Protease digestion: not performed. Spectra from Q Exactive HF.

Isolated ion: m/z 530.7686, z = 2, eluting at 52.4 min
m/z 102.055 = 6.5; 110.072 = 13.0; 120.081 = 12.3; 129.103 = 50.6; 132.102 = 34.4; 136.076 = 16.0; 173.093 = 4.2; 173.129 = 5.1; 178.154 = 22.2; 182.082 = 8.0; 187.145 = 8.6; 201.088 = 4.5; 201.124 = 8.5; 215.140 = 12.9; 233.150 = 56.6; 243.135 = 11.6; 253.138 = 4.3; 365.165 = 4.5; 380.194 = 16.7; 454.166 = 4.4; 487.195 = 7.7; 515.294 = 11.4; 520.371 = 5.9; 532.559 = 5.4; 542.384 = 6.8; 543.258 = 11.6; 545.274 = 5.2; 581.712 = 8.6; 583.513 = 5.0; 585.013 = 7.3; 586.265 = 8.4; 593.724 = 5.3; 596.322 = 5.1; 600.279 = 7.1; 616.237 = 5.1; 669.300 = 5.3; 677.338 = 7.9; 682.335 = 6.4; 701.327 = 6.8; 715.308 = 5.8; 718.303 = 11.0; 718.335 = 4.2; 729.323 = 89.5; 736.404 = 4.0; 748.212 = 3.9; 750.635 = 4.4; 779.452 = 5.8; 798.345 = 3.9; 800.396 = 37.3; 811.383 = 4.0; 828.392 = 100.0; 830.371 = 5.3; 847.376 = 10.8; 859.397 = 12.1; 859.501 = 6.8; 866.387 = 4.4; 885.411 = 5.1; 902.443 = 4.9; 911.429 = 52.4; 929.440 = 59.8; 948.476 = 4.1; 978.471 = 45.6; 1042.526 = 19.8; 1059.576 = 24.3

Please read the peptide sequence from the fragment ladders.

Precursor record: m/z 530.7686 | charge 2+ | neutral mass 1059.523 Da.

b ions, from the N-terminus, starting at a proton (1.007):
b2 243.135: +242.128 = a gap, perhaps E + L/I, or K + N
b3 380.194: +137.059 = H
b4 543.258: +163.064 = Y
b5 600.279: +57.021 = G
b6 729.323: +129.044 = E
b7 828.392: +99.069 = V
b8 929.440: +101.048 = T
Last b -> MH+ - H2O (whole peptide): 113.08 = L/I

Sequence with mass gaps: (242.128 Da)HYGEVTL. L is written for L/I.

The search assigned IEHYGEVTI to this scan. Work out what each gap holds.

242.128: IE, 242.127 by calculation
Calculated mass 1059.524 Da; observed 1059.523 Da.

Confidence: very strong, 99%
Fragment ions: 102.055 Imm-E | 110.072 Imm-H | 132.102 y1 | 136.076 Imm-Y | 173.129 internal VT-CO | 201.124 internal VT | 215.140 a2 | 233.150 y2 | 243.135 b2 | 365.165 b6 2+ | 380.194 b3 | 487.195 internal EHYG | 543.258 b4 | 600.279 b5 | 701.327 a6 | 729.323 b6 | 800.396 y7-H2O | 828.392 b7 | 911.429 b8-H2O | 929.440 b8